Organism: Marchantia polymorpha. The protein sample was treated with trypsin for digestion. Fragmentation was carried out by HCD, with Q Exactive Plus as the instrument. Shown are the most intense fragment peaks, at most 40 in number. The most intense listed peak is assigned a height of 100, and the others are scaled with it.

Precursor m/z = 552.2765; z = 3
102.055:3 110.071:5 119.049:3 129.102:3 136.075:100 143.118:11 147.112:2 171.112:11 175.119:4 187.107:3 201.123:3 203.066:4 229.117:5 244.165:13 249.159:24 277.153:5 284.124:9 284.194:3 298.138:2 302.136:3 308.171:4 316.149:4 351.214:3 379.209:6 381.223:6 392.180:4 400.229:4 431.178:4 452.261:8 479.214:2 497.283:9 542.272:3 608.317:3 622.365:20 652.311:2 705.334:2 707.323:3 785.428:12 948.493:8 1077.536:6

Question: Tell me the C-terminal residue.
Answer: Lysine, symbol K.

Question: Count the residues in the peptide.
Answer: Length: 14 residues.

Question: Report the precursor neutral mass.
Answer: The neutral mass is 1653.808 Da, from (m/z − 1.00728) × 3.

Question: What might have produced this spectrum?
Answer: YLDSVEYYAVAHPK, 99%

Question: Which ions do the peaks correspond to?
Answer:
147.112 → y1
244.165 → y2
381.223 → y3
452.261 → y4
622.365 → y6
785.428 → y7
948.493 → y8
1077.536 → y9
277.153 → b2
392.180 → b3
479.214 → b4
707.323 → b6
129.102 → y1-H2O
249.159 → a2
143.118 → internal AV-CO
171.112 → internal AV
187.107 → internal SV
201.123 → internal LD-CO
203.066 → internal DS
229.117 → internal LD
284.124 → internal DSV-H2O
298.138 → internal LDS-H2O
302.136 → internal DSV
308.171 → internal VAH
316.149 → internal LDS
379.209 → internal AVAH
431.178 → internal DSVE
102.055 → Imm-E
110.071 → Imm-H
136.075 → Imm-Y